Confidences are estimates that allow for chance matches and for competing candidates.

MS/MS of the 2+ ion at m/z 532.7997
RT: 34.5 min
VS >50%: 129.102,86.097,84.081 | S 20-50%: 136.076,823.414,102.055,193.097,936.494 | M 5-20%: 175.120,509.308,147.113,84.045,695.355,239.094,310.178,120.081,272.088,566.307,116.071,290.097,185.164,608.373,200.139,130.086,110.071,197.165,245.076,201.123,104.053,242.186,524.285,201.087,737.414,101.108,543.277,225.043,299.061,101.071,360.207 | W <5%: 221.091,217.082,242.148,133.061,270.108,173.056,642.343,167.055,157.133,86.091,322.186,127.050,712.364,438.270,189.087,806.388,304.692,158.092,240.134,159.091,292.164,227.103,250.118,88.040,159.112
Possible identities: {"KLQELMFR": "99%"}
Modified residues: none | Mass error: +0.0 ppm | Explained intensity: 42% | Bond coverage: 6 of 7 | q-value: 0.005 | Source protein: Uncharacterized protein (FRAAL1164, Q0RRJ2) | Protein positions: 18-25 | Organism: Frankia alni | Residues the ladder does not order: L5-M6
Fragment annotation:
| m/z | ion |
|---|---|
| 84.045 | immonium E-H2O |
| 84.081 | immonium K-NH3 |
| 86.097 | immonium L/I |
| 101.071 | immonium Q |
| 101.108 | a1 |
| 102.055 | immonium E |
| 104.053 | immonium M |
| 120.081 | immonium F |
| 158.092 | y1-NH3 |
| 175.120 | y1 |
| 242.186 | b2 |
| 322.186 | y2 |
| 524.285 | precursor-NH3^2+ |
| 566.307 | y4 |
| 695.355 | y5 |
| 806.388 | y6-NH3 |
| 823.414 | y6 |
| 936.494 | y7 |

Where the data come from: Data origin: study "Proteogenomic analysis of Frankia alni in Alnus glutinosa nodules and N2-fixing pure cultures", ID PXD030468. Material from Frankia alni was analysed. Recorded for this sample: strain: ACN14a. Proteolysis was carried out with trypsin. Run on Q Exactive HF.